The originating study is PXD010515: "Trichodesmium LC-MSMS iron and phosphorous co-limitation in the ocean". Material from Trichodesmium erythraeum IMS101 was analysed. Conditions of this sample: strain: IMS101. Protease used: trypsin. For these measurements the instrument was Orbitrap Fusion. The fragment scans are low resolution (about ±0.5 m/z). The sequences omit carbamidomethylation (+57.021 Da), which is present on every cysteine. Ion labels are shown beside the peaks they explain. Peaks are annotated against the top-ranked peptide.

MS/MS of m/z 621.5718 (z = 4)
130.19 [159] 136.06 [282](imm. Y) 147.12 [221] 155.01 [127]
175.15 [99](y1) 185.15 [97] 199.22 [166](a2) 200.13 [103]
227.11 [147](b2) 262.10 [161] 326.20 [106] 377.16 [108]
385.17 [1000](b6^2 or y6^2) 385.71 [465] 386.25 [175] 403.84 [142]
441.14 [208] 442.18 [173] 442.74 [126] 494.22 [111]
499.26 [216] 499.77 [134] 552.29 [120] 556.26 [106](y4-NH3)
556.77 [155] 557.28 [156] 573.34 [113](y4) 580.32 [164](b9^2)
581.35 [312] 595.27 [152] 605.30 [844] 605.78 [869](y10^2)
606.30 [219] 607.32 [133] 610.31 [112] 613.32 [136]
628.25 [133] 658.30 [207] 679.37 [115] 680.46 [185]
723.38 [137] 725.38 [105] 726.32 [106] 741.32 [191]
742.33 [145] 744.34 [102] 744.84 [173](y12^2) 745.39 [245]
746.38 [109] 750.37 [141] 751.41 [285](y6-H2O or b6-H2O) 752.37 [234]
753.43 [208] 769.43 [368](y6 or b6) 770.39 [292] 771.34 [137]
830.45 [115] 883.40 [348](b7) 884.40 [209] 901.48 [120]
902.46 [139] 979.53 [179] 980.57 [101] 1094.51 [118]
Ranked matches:
  ILYHNQNIYDPDIDPVEIRR, probability 0.99
Backbone bonds with an ion: 7 of 19 | Species: Trichodesmium erythraeum | Measured neutral mass: 2482.258 Da | Order not shown by the fragments: Y3-N7, P11-V16, E17-R19